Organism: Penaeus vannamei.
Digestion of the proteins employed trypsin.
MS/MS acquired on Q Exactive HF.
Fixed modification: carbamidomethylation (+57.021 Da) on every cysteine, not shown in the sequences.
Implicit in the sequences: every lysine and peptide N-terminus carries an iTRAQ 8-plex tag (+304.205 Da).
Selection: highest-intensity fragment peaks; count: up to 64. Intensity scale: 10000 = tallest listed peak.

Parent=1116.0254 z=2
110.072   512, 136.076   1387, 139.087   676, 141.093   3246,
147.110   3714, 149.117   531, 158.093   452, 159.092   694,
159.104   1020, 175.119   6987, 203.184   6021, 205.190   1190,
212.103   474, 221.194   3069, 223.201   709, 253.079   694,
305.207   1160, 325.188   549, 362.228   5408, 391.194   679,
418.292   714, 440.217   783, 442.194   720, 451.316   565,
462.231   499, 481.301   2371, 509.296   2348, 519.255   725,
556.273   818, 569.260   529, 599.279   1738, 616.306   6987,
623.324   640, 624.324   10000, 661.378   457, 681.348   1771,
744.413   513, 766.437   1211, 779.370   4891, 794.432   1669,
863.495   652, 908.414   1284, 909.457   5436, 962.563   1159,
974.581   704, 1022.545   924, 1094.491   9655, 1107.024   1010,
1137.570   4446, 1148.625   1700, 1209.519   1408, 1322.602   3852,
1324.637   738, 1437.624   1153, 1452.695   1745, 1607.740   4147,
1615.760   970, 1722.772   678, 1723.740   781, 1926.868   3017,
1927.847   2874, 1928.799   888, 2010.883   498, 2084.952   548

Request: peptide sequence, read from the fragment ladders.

The 2+ precursor ion, m/z 1116.0254, has neutral mass 2230.036 Da.

Reading the y ions from the C-terminus, with water plus a proton (19.018) as the start:
y1 175.119: +156.101 = R
y3 391.194: +216.075 = possibly D + T, or E + S
y4 462.231: +71.037 = A
y5 519.255: +57.024 = G
y6 616.306: +97.051 = P
y7 779.370: +163.064 = Y
y8 908.414: +129.044 = E
y9 1094.491: +186.077 = W
y10 1209.519: +115.028 = D
y11 1322.602: +113.083 = L/I
y12 1437.624: +115.022 = D
y14 1607.740: +170.116 = possibly A + V, or G + L/I
y15 1722.772: +115.032 = D
What remains between the final y ion and the whole peptide (MH+)? 508.27 = possibly G + M(+15.99), after taking off the terminal +304.21

b series from the N-terminal end, starting value H+ (1.007):
b2 509.296: +508.289 = possibly F + G, after taking off the terminal +304.21
b3 624.324: +115.028 = D
b4 681.348: +57.024 = G
b5 794.432: +113.084 = L/I
b6 909.457: +115.025 = D
b7 1022.545: +113.088 = L/I
b8 1137.570: +115.025 = D
b10 1452.695: +315.125 = possibly E + W
b11 1615.760: +163.065 = Y

From these steps alone: [508.289 Da]DGLDLDWEYPGA[216.075 Da]R. Leu and Ile weigh the same, so both are written L.

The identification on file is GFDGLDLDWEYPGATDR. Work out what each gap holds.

Gap 508.289 -> [+304.2054]-GF (508.295)
Gap 216.075 -> TD (216.075)
Calculated mass 2230.049 Da; observed 2230.036 Da.

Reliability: high
Fragment matches: 175.119 (y1), 391.194 (y3), 462.231 (y4), 519.255 (y5), 616.306 (y6), 779.370 (y7), 908.414 (y8), 1094.491 (y9), 1209.519 (y10), 1322.602 (y11), 1437.624 (y12), 1607.740 (y14), 1722.772 (y15), 509.296 (b2), 624.324 (b3), 681.348 (b4), 794.432 (b5), 909.457 (b6), 1022.545 (b7), 1137.570 (b8), 1452.695 (b10), 1615.760 (b11), 158.093 (y1-17), 599.279 (y6-17), 481.301 (a2), 766.437 (a5), 1107.024 (p-18^2), 442.194 (int. PGATD), 136.076 (Y immonium), 159.092 (W immonium)